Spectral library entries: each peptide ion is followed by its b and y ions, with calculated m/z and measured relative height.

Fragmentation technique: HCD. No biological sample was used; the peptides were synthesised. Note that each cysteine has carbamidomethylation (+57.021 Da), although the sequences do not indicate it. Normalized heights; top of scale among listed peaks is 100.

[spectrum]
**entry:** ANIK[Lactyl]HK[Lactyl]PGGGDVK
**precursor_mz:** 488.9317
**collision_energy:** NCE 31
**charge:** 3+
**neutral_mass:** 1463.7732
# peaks
• 147.11 -> 69 = y1
• 186.09 -> 60 = b2
• 246.18 -> 100 = y2
• 299.17 -> 15 = b3
• 315.17 -> 25 = y7^2
• 361.21 -> 2 = y3
• 415.22 -> 5 = y8^2
• 418.23 -> 2 = y4
• 418.73 -> 4 = b6^2
• 475.25 -> 13 = y5
• 483.75 -> 24 = y9^2
• 495.77 -> 2 = b8^2
• 532.27 -> 29 = y6
• 583.81 -> 43 = y10^2
• 629.33 -> 96 = y7
• 636.35 -> 17 = b5
• 640.35 -> 66 = y11^2
• 697.38 -> 15 = y12^2
• 829.44 -> 14 = y8
• 836.46 -> 17 = b6
• 966.50 -> 10 = y9
• 1104.58 -> 2 = b10
• 1166.62 -> 1 = y10

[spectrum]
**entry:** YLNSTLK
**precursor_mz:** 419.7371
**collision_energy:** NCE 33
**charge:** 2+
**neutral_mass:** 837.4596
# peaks
• 147.11 -> 60 = y1
• 260.20 -> 56 = y2
• 277.15 -> 16 = b2
• 361.24 -> 22 = y3
• 448.28 -> 31 = y4
• 562.32 -> 100 = y5
• 675.40 -> 75 = y6

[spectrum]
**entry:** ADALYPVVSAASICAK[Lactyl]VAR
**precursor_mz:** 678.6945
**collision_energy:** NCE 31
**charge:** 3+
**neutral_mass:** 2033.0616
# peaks
• 175.12 -> 27 = y1
• 187.07 -> 64 = b2
• 246.16 -> 11 = y2
• 258.11 -> 100 = b3
• 345.22 -> 39 = y3
• 371.19 -> 39 = b4
• 388.71 -> 18 = y6^2
• 534.26 -> 33 = b5
• 545.34 -> 58 = y4
• 616.38 -> 28 = y5
• 652.85 -> 2 = y12^2
• 730.38 -> 4 = b7
• 829.45 -> 2 = b8
• 1058.55 -> 14 = b11

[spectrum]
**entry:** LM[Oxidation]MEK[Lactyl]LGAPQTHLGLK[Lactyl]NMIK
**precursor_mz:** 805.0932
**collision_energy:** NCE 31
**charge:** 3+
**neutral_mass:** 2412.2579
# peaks
• 147.11 -> 34 = y1
• 260.20 -> 27 = y2
• 261.13 -> 100 = b2
• 361.17 -> 2 = b5^2
• 391.24 -> 5 = y3
• 438.25 -> 6 = y7^2
• 505.28 -> 18 = y4
• 521.21 -> 9 = b4
• 563.33 -> 20 = y9^2
• 594.29 -> 70 = b10^2
• 677.88 -> 8 = y11^2
• 705.40 -> 21 = y5
• 721.33 -> 12 = b5
• 726.41 -> 56 = y12^2
• 790.43 -> 39 = y14^2
• 846.98 -> 54 = y15^2
• 875.50 -> 13 = y7
• 947.03 -> 28 = y16^2
• 988.59 -> 28 = y8
• 1011.56 -> 43 = y17^2
• 1077.08 -> 70 = y18^2
• 1125.64 -> 6 = y9
• 1150.59 -> 6 = y19^2
• 1187.58 -> 27 = b10
• 1354.75 -> 8 = y11
• 1451.80 -> 20 = y12
• 1522.84 -> 2 = y13
• 1692.95 -> 3 = y15

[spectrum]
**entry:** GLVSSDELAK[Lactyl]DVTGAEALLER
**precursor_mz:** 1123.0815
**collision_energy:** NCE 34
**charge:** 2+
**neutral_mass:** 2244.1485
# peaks
• 171.11 -> 24 = b2
• 175.12 -> 100 = y1
• 304.16 -> 19 = y2
• 417.25 -> 30 = y3
• 688.31 -> 23 = b7
• 858.47 -> 50 = y8
• 959.52 -> 43 = y9
• 1058.58 -> 59 = y10
• 1173.61 -> 56 = y11
• 1373.73 -> 75 = y12
• 1444.76 -> 63 = y13
• 1557.85 -> 24 = y14

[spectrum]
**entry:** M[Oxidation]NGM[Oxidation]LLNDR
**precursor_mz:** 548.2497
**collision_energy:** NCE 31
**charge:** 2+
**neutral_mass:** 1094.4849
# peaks
• 175.12 -> 89 = y1
• 262.09 -> 50 = b2
• 290.15 -> 28 = y2
• 315.68 -> 2 = y5^2
• 319.11 -> 25 = b3
• 389.20 -> 1 = y6^2
• 404.19 -> 100 = y3
• 417.71 -> 9 = y7^2
• 466.14 -> 25 = b4
• 474.73 -> 6 = y8^2
• 517.27 -> 92 = y4
• 579.23 -> 1 = b5
• 630.36 -> 78 = y5
• 777.39 -> 28 = y6
• 806.35 -> 1 = b7
• 834.41 -> 55 = y7
• 948.46 -> 26 = y8

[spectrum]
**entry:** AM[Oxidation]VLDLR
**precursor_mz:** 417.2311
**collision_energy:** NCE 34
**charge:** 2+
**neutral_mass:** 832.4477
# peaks
• 175.12 -> 31 = y1
• 219.08 -> 18 = b2
• 288.20 -> 100 = y2
• 318.15 -> 2 = b3
• 403.23 -> 9 = y3
• 516.31 -> 16 = y4
• 615.38 -> 38 = y5
• 762.42 -> 1 = y6